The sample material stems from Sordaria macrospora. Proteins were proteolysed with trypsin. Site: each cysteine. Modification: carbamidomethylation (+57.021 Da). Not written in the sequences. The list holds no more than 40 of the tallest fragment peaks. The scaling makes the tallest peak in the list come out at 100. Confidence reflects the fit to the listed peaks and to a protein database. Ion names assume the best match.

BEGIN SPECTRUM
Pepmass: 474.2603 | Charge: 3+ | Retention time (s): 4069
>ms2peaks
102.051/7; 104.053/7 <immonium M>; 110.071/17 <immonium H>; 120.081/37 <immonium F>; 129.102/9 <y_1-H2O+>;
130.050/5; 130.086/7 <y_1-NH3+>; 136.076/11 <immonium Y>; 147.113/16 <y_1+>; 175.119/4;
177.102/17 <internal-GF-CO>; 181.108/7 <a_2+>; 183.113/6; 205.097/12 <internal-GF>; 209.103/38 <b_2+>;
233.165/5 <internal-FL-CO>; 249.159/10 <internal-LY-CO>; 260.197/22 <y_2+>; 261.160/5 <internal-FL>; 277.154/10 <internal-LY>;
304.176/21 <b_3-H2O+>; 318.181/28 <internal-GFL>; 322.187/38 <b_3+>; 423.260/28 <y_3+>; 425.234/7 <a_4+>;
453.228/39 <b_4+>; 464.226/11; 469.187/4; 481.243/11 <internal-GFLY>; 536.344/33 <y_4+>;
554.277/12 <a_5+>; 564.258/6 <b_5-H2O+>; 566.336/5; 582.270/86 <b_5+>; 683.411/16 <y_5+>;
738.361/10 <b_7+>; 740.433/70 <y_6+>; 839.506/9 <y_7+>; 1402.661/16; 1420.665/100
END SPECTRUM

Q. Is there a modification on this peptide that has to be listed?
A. None.

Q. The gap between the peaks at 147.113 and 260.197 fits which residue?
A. The two peaks differ by 113.084; this matches leucine or isoleucine (L/I), residue mass 113.084.

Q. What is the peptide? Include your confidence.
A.
1. HALMEVGFLYLK 99%

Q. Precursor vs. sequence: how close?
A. Theory gives m/z 474.2601; the error is then +0.4 ppm.